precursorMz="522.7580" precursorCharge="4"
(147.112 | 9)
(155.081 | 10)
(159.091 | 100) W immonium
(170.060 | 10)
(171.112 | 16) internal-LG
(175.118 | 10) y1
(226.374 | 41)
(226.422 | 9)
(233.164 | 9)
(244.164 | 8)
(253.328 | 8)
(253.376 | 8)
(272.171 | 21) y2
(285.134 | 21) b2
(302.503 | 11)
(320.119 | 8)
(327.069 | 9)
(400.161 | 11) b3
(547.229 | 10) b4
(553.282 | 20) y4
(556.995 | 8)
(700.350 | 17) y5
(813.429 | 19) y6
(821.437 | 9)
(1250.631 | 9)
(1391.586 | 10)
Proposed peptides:
- FHDFLGDSWGILFSH(+57.02)PR (0.75)

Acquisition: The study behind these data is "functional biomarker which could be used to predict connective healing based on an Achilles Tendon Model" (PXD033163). Species: Homo sapiens. Sample details: material: Achilles tendon biopsy; clinical group: acute Achilles tendon rupture; method: C18 nanoLC, Q Exactive HF, data-dependent HCD. Cleavage enzyme: trypsin. The fragments were produced by HCD.